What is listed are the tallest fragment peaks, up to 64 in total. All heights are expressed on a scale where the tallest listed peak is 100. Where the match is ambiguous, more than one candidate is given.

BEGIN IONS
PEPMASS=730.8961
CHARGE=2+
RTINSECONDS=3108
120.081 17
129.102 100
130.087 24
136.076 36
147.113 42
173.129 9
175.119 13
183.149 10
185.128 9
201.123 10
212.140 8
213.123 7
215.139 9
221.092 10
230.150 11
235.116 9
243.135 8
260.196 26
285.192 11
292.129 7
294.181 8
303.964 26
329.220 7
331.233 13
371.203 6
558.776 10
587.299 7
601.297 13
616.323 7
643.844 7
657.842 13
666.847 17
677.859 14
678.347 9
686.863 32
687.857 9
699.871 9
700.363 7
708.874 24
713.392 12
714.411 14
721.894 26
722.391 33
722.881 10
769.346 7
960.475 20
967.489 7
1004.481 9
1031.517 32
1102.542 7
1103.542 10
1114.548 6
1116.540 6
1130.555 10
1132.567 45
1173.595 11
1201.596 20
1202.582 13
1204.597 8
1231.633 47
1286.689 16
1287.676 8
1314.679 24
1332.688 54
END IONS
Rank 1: KTVTAMDVVYALK with a sodium ion in place of a proton (+21.982 Da); the site is not settled
Assignment confidence: high
Protein: Histone H4 (H4C1, P62805)
Residues: 80-92
Protein's organism: Homo sapiens
Marked peaks: 147.113 is y1 | 260.196 is y2 | 331.233 is y3 | 960.475 is y8 | 1031.517 is y9 | 1132.567 is y10 | 1231.633 is y11 | 616.323 is y11^2 | 1332.688 is y12 | 666.847 is y12^2 | 230.150 is b2 | 329.220 is b3 | 769.346 is b7 | 967.489 is b9 | 1130.555 is b10 | 1201.596 is b11 | 601.297 is b11^2 | 1314.679 is b12 | 657.842 is b12^2 | 129.102 is y1-H2O | 130.087 is y1-NH3 | 1114.548 is y10-H2O | 212.140 is b2-H2O | 213.123 is b2-NH3 | 1173.595 is a11 | 721.894 is precursor-H2O^2 | 173.129 is internal TV-CO | 185.128 is internal AL | 201.123 is internal TV | 136.076 is imm. Y | 722.391 is precursor-H2O^2 isotope

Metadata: The origin of the sample is Homo sapiens. Conditions of this sample: strain: RD cell line; EV-A71 strain H; material: cells; medium: DMEM with 2% FBS; treatment: EV-A71 infection + vehicle (PBS); dose: MOI 0.01; time: 24 h. The enzyme used for digestion was trypsin. The fragmentation method was HCD, and the measurements were made on Q Exactive HF.